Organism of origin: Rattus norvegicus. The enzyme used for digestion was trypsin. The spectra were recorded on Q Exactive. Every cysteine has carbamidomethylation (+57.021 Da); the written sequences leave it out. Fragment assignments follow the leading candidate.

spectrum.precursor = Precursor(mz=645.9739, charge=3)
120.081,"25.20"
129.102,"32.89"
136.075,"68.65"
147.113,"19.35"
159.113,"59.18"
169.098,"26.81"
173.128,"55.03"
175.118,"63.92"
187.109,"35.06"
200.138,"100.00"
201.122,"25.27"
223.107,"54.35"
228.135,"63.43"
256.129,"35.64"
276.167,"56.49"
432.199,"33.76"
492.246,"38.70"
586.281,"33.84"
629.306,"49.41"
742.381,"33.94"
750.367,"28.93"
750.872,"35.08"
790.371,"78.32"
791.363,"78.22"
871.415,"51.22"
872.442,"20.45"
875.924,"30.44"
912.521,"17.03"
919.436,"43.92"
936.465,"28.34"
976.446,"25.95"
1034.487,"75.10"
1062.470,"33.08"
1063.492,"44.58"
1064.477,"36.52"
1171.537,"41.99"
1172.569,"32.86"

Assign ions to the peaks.
  1034.487 y8
  136.075 Y immonium
  175.118 y1
  159.113 a2
  276.167 y2
  871.415 y7
  629.306 y5
  1171.537 y9
  492.246 y4
  256.129 b3-H2O
  750.872 y13²⁺ isotope
  187.109 b2
  742.381 y6
  586.281 y9²⁺
  750.367 y13²⁺
  169.098 b2-H2O

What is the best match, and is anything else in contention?
VSSYGGTLHYELHSETR (confidence 99%)

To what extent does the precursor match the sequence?
The error is -6.4 ppm relative to the theoretical m/z of 645.9780.

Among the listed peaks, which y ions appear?
y1, y2, y4, y5, y6, y7, y8, y9 and y13.